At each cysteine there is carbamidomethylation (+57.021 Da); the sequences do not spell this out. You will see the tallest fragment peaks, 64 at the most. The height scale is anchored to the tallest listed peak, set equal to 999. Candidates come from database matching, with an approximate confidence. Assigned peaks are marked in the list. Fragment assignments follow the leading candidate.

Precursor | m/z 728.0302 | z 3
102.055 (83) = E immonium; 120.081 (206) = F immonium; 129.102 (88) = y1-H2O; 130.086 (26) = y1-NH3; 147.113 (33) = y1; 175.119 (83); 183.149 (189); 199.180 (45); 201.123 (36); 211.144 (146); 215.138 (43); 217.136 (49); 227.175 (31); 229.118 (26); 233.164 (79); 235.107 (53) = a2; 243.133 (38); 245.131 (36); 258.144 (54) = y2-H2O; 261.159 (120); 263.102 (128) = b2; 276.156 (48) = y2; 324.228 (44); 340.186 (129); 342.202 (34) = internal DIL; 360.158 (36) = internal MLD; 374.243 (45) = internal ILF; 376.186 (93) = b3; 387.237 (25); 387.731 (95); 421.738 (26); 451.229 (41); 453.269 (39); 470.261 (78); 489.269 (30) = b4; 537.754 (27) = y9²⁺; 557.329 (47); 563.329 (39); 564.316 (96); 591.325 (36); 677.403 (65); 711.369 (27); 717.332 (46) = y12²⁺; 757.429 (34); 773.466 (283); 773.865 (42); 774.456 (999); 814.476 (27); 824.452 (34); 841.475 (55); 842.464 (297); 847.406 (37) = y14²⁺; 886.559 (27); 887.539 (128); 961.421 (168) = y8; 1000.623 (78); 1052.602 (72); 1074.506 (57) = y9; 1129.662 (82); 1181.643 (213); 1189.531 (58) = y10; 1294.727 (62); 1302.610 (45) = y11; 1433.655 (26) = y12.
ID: FDILFLMLDIPSRDDDEK
Confidence: 0.99
Close rivals: none
Modified residues: none
Precursor error: +1.1 ppm
Share of listed intensity explained: 26%
Backbone bonds with an ion: 10 of 17
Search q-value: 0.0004
Observed mass: 2181.069 Da
Further peaks fit a co-eluting peptide: KTDLVGNLPIEILPIIFQR [z=3] - y1 175.119, b5 557.329, y4 563.329, y6 773.466, b8 841.475

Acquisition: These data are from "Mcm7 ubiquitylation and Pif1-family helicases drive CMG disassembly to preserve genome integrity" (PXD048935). The sample was taken from Saccharomyces cerevisiae. Sample conditions: strain: W303 background; material: cell extract immunoprecipitate; time: mid S-phase; extract: IgG immunoprecipitation, gel lane cut into 40 slices. The digestion used trypsin. Run on Orbitrap Exploris 480.